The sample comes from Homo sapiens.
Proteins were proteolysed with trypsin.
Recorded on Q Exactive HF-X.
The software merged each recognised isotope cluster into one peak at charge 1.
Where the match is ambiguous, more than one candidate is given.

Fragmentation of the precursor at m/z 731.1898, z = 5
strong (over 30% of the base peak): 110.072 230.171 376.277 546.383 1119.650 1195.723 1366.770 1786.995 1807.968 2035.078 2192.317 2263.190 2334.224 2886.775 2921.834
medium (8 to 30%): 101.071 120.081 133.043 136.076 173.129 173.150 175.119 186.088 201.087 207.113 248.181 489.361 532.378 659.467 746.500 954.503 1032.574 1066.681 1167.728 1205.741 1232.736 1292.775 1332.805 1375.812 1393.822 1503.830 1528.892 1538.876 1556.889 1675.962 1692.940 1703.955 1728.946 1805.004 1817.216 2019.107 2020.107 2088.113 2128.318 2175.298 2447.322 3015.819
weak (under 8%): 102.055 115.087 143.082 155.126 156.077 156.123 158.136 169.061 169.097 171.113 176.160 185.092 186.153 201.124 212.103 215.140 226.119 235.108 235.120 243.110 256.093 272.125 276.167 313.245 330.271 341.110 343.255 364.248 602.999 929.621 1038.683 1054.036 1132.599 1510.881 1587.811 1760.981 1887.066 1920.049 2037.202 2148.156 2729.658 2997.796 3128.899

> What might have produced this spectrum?
[TMT6plex]-TGLK[TMT6plex]AHEPTYFTVDC[Carbamidomethyl]AEAGQGDVSIGIK[TMT6plex] - 0.99

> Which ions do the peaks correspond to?
mz,ion
230.17,intact tag
1195.72,b7
1787.00,b12-H2O
546.38,y3
376.28,y1
110.07,H immonium
120.08,F immonium
1703.96,b11
2020.11,b14 M+1
1393.82,b9
1066.68,b6
1375.81,b9-H2O
1556.89,b10
1675.96,a11
489.36,y2
136.08,Y immonium
1528.89,a10
746.50,y5
101.07,Q immonium
1538.88,b10-H2O
2019.11,b14
133.04,C(cam) immonium
1167.73,a7
1805.00,b12
659.47,y4
1292.78,b8
102.06,E immonium
1038.68,a6
272.13,int AEA
929.62,b5
243.11,int GQG